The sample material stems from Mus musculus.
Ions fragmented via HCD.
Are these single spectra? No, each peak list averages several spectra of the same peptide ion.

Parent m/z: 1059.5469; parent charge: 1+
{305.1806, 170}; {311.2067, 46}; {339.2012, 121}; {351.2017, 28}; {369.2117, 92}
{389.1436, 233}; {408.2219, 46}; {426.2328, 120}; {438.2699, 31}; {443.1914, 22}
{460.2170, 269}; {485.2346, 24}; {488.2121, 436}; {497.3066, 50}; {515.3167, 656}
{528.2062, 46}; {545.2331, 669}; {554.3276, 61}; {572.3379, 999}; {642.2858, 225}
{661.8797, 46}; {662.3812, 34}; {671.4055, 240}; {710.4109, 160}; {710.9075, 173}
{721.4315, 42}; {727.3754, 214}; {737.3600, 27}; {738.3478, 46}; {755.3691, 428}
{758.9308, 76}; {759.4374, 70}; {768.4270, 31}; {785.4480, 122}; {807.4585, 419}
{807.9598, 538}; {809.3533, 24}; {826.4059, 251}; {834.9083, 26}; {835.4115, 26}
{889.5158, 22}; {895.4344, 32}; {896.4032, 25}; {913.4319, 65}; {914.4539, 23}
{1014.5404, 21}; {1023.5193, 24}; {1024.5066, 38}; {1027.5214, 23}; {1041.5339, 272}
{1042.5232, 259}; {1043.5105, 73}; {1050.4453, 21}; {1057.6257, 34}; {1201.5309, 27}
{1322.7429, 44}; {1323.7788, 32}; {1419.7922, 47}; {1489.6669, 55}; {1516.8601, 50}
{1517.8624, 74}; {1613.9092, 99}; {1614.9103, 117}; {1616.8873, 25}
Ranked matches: {"Q(pyro)YNVGPLASK": "99%"}
Mods: cyclisation to pyroglutamate on Q1; Chemical formula: C48H74N12O15; Calculated mass: 1058.5397 Da; Intensity explained: 69%; Backbone bonds with an ion: 8 of 9; Source protein: Fibronectin (Fn1, P11276); Position in protein: 1040-1049; Protein's organism: Mus musculus
Fragment matches: 305.1806 = y3, 339.2012 = internal-GPLA, 369.2117 = internal-PLAS, 389.1436 = b3, 460.2170 = a4, 488.2121 = b4, 497.3066 = y5-H2O, 515.3167 = y5, 528.2062 = b5-NH3, 545.2331 = b5, 554.3276 = y6-H2O, 572.3379 = y6, 642.2858 = b6, 671.4055 = y7, 727.3754 = a7, 737.3600 = b7-H2O, 738.3478 = b7-NH3, 755.3691 = b7, 768.4270 = y8-NH3, 785.4480 = y8, 826.4059 = b8, 895.4344 = b9-H2O, 896.4032 = b9-NH3, 913.4319 = b9, 1041.5339 = precursor-H2O, 1042.5232 = precursor-NH3, 1043.5105 = precursor-NH3 isotope